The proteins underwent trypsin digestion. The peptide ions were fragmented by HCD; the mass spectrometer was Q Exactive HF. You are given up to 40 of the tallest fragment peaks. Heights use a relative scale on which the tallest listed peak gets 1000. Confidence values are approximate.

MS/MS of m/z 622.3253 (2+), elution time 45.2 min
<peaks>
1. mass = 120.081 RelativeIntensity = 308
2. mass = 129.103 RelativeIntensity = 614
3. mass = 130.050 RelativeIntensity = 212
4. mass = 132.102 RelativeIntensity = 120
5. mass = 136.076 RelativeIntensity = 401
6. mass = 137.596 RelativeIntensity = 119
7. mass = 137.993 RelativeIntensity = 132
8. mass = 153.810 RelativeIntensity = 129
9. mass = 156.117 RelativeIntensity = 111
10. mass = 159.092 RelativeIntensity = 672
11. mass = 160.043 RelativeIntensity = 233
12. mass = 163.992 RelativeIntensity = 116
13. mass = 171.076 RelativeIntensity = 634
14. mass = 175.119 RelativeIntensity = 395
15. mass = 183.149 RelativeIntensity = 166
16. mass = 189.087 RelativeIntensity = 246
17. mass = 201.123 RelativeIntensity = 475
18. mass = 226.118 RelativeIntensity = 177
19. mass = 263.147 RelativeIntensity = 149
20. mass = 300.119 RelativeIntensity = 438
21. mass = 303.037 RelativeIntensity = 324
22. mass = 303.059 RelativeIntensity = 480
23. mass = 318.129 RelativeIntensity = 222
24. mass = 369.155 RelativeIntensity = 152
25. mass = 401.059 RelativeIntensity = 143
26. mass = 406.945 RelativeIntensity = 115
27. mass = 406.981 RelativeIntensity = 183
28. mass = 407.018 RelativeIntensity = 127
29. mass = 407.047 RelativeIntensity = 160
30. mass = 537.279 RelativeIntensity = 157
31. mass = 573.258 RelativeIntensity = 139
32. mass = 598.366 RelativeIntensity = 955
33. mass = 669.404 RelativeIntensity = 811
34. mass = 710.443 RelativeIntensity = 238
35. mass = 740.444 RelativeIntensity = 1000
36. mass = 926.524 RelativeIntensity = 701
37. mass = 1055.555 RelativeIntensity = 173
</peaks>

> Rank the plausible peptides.
STEWAAPNVLR
Probability: 99%
Could also be: -

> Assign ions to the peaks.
[(159.092, "Imm-W"), (171.076, "b_2-H2O"), (175.119, "y_1"), (189.087, "b_2"), (300.119, "b_3-H2O"), (318.129, "b_3"), (598.366, "y_5"), (669.404, "y_6"), (740.444, "y_7"), (926.524, "y_8"), (1055.555, "y_9")]